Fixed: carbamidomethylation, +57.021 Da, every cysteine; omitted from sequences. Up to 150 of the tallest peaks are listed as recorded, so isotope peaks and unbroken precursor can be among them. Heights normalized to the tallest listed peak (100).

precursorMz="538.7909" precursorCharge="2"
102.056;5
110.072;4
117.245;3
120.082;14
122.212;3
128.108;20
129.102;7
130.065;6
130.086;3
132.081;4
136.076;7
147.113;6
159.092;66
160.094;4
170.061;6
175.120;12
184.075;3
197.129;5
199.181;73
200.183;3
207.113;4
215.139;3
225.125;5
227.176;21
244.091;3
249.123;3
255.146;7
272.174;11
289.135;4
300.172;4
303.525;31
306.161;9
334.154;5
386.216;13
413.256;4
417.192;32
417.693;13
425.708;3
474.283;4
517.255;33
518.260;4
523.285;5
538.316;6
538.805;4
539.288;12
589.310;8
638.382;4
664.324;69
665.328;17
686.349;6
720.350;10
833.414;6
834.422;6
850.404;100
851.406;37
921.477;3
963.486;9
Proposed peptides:
1) LLWFMNPR: firm
Formula: C52H77N13O10S
Precursor error: +3.3 ppm
Backbone bonds with an ion: 7 of 7
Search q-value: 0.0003
Observed mass: 1075.567 Da
Peak labels:
mz,ion
175.120,y1
272.174,y2
386.216,y3
517.255,y4
664.324,y5
850.404,y6
425.708,y6 2+
963.486,y7
227.176,b2
413.256,b3
255.146,y2-NH3
417.192,y6-NH3 2+
199.181,a2
300.172,int LW
306.161,int WF-CO
334.154,int WF
120.082,immonium F
159.092,immonium W
160.094,immonium W isotope
200.183,a2 isotope
417.693,y6-NH3 2+ isotope
518.260,y4 isotope
665.328,y5 isotope
851.406,y6 isotope

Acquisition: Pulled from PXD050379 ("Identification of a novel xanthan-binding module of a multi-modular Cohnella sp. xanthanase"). The sample was obtained from Cohnella sp. Recorded for this sample: strain: 56 VKM B-36720; genome: JAZDQE000000000; material: culture supernatant (secretome); extract: in-gel tryptic digest. Proteolytic enzyme: trypsin. Spectra were recorded on Q Exactive HF using HCD fragmentation.